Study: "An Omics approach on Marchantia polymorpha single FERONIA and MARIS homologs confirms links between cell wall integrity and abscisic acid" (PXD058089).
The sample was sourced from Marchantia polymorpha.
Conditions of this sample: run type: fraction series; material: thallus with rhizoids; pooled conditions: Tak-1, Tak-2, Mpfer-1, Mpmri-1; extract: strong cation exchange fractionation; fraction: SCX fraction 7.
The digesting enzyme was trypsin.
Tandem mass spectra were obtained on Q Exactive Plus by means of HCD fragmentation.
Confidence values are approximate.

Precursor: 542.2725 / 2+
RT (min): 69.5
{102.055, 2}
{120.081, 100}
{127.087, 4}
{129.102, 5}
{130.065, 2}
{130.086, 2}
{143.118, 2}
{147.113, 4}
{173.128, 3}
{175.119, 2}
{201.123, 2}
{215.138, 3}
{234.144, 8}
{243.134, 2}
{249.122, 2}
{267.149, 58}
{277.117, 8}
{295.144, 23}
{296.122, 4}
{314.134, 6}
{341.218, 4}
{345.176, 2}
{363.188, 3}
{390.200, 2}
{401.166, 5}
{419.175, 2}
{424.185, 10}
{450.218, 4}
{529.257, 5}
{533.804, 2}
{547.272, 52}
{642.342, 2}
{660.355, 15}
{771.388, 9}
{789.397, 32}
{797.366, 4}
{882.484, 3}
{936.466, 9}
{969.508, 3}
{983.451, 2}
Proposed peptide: FFELPSESK (0.99)
Mods: none; Formula: C51H74N10O16; Monoisotopic mass: 1082.5284 Da; Error: +1.9 ppm; Matched intensity: 91%; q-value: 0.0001; Source protein: Fe2OG dioxygenase domain-containing protein (Mp_1g11700, A0AAF6AP35); Position in protein: 170-178; Taxon: Marchantia polymorpha; Measured neutral mass: 1082.530 Da
Interpreted peaks:
{102.055, 2} imm. E
{120.081, 100} imm. F
{127.087, 4} ?
{129.102, 5} y1-H2O
{130.065, 2} ?
{130.086, 2} y1-NH3
{143.118, 2} ?
{147.113, 4} y1
{173.128, 3} ?
{175.119, 2} ?
{201.123, 2} ?
{215.138, 3} internal EL-CO
{234.144, 8} y2
{243.134, 2} internal EL
{249.122, 2} internal FE-CO
{267.149, 58} a2
{277.117, 8} internal FE
{295.144, 23} b2
{296.122, 4} internal PSE-H2O
{314.134, 6} internal PSE
{341.218, 4} ?
{345.176, 2} y3-H2O
{363.188, 3} y3
{390.200, 2} internal FEL
{401.166, 5} internal PSES
{419.175, 2} ?
{424.185, 10} b3
{450.218, 4} y4
{529.257, 5} y5-H2O
{533.804, 2} ?
{547.272, 52} y5
{642.342, 2} y6-H2O
{660.355, 15} y6
{771.388, 9} y7-H2O
{789.397, 32} y7
{797.366, 4} ?
{882.484, 3} ?
{936.466, 9} y8
{969.508, 3} ?
{983.451, 2} ?